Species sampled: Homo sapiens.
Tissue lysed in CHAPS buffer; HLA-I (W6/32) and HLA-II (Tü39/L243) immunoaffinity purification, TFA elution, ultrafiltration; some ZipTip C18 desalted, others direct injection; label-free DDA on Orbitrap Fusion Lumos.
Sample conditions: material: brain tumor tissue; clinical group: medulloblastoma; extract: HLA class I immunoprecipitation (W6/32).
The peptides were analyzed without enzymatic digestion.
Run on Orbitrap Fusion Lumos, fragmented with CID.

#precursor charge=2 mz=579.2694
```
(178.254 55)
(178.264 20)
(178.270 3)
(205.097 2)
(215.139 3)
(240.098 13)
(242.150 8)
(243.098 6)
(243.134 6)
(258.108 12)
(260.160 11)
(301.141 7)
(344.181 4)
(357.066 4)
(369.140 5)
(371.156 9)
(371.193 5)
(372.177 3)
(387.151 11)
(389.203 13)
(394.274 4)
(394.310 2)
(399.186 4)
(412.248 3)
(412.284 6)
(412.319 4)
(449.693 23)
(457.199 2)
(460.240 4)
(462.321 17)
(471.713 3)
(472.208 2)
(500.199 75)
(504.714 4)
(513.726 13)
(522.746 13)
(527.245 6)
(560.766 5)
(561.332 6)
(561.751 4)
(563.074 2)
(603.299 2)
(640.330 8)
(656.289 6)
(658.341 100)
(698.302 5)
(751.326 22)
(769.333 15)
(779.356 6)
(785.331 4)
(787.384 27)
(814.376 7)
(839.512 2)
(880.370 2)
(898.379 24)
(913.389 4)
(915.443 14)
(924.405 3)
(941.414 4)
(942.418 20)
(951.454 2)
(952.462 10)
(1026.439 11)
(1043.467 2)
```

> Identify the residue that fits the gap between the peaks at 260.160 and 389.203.
The step is 129.043; glutamate (E) has residue mass 129.043 and matches it.

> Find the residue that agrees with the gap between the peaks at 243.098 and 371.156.
They sit 128.058 apart, and that matches glutamine (Q) (residue mass 128.059).

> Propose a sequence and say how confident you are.
(ac)-AEQEPTAEQL
Certainty: 99%

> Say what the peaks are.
{"internal EQ-H2O": 240.098, "y2-H2O": 242.150, "b2": 243.098, "y2-NH3": 243.134, "internal EQ": 258.108, "y2": 260.160, "internal EQE-H2O": 369.140, "b3": 371.156, "y3-H2O": 371.193, "y3-NH3": 372.177, "internal EQE": 387.151, "y3": 389.203, "internal EPTA": 399.186, "y4": 460.240, "b4": 500.199, "internal PTAEQ": 527.245, "y6-H2O": 640.330, "y6": 658.341, "b6": 698.302, "b7-H2O": 751.326, "b7": 769.333, "y7": 787.384, "b8-H2O": 880.370, "b8": 898.379, "y8": 915.443, "b9": 1026.439}

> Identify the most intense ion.
The ion at m/z 658.341 is y6, corresponding to the last 6 residues (PTAEQL), charge 1+.